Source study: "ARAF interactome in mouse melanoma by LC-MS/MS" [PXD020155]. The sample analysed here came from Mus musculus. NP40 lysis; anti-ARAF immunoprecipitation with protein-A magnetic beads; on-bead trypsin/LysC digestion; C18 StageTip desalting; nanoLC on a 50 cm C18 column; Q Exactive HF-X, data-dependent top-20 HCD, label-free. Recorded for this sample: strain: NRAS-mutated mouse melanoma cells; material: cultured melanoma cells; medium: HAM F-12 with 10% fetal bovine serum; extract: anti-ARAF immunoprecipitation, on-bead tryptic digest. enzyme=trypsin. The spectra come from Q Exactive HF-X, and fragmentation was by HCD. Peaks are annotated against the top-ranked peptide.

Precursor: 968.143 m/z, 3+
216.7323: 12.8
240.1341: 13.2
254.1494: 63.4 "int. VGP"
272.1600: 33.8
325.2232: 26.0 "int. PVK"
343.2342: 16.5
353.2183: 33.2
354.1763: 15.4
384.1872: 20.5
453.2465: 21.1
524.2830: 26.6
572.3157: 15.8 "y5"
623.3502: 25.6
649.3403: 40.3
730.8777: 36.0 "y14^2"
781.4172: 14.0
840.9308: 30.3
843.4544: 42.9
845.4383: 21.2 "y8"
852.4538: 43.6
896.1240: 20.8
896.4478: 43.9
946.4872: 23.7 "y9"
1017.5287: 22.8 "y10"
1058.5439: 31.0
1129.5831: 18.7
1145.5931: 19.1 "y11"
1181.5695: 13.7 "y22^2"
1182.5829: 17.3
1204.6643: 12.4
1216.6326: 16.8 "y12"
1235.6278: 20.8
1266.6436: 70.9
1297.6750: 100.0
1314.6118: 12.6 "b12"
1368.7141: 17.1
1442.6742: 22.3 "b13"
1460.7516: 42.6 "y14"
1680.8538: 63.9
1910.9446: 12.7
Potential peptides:
* SEPVKEEGSELEQPFAQATSSVGPDRK [90%]
Matched intensity: 29%; Bonds covered: 9 of 26; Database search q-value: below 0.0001; Neutral mass: 2901.407 Da
Likely interfering peptide: LASVPAGGAVAVSAAPGSAAPAAGSAPAAAEEKK (3+, m/z 968.18): b3 = 272.1600 | y8 = 843.4544 | y11 = 1058.5439 | y12 = 1129.5831 | y14 = 1297.6750 | y15 = 1368.7141 | y19 = 1680.8538